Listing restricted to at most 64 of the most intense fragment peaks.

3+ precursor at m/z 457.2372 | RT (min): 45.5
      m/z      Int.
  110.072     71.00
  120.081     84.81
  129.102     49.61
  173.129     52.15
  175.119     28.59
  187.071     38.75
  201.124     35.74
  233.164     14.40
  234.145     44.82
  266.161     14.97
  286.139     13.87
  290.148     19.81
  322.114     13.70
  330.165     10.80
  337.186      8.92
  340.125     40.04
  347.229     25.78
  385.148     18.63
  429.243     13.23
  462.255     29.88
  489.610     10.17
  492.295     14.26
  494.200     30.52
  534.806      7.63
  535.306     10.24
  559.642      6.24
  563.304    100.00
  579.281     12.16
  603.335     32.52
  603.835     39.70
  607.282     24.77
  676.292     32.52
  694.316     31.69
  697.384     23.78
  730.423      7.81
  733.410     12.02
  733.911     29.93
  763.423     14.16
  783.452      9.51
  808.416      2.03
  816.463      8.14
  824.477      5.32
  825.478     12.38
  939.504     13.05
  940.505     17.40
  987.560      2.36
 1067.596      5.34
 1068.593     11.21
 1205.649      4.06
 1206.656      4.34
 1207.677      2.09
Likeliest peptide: SDHPGISITDLSK, probability 99%
Modifications: none
Theoretical neutral mass: 1368.6885 Da
Mass error: +0.9 ppm
Matched intensity: 42%
Bonds covered: 8 of 12
Protein match: FACT complex subunit SSRP1 (Ssrp1, Q08943)
Position in protein: 567-579
Protein's organism: Mus musculus
Order not shown by the fragments: S1-H3, P4-G5, S12-K13
Peaks accounted for: immonium H 110.07, y(1)-H2O 129.10, y(2) 234.15, b(3)-H2O 322.11, internal ITD 330.17, b(3) 340.13, y(3) 347.23, y(4) 462.26, b(5) 494.20, y(5) 563.30, b(6) 607.28, b(7) 694.32, y(7) 763.42

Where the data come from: The analysed material came from Mus musculus. The sample: material: nuclear extract; extract: GFP-trap immunoprecipitate. Protein cleavage by trypsin. Instrument: Q Exactive HF-X, HCD.